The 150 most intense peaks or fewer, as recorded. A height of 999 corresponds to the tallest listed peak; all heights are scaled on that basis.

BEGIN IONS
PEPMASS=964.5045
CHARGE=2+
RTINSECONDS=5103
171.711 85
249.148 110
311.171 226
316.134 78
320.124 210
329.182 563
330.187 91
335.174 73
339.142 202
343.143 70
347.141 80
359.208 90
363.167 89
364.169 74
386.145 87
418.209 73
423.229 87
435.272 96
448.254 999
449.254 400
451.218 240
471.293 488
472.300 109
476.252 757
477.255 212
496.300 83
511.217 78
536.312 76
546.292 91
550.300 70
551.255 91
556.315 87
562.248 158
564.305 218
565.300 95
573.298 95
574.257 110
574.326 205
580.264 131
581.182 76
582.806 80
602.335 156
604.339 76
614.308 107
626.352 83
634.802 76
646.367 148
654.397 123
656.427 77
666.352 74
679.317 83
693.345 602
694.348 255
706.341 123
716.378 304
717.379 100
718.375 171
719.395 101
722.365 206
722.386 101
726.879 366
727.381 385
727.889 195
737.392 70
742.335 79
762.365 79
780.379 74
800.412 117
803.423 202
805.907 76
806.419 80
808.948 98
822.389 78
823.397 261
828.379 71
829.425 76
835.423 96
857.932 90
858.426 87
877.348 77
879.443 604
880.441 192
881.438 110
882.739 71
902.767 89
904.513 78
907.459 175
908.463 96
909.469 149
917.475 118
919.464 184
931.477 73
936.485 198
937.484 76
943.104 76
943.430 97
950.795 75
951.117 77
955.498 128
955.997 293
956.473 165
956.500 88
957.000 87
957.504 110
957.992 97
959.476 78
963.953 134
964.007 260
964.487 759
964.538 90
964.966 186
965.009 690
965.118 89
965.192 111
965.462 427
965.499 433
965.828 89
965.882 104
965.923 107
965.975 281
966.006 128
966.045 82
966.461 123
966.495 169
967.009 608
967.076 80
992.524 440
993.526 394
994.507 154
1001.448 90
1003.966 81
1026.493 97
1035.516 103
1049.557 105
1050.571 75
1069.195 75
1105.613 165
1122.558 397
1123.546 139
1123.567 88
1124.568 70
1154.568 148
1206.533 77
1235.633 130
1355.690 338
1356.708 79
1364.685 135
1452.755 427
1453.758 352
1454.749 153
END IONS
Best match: SSYLIEISQNATADFLR
Estimated confidence: 0.90
Modifications: none; Chemical formula: C85H134N22O29; Error: +13.3 ppm; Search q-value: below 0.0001; Neutral mass: 1926.994 Da; Order not fixed by the main ion series: S1-L4, N10-A11, T12-A13, F15-R17
Marked peaks:
m/z 320.124: b3-H2O
m/z 435.272: y3
m/z 451.218: b4
m/z 536.312: a5
m/z 546.292: b5-H2O
m/z 550.300: y4
m/z 564.305: b5
m/z 693.345: b6
m/z 694.348: b6 13C
m/z 722.386: y6
m/z 806.419: b7
m/z 907.459: y8
m/z 908.463: y8 13C
m/z 955.498: precursor-H2O++
m/z 955.997: precursor-NH3++
m/z 956.500: precursor-NH3++ 13C
m/z 957.000: precursor-NH3++ 13C2
m/z 957.504: precursor-NH3++ 13C3
m/z 964.487: precursor++
m/z 1035.516: y9
m/z 1122.558: y10
m/z 1123.567: y10 13C
m/z 1124.568: y10 13C2
m/z 1235.633: y11
m/z 1364.685: y12

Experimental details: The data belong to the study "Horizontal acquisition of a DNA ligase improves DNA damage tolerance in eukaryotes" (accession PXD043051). Sample from Adineta vaga. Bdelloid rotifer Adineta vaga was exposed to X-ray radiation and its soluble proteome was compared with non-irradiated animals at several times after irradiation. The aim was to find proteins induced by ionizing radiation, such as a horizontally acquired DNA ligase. Experimental condition: material: whole animal soluble protein extract. Protease for the digest: trypsin. Acquisition instrument: timsTOF Pro.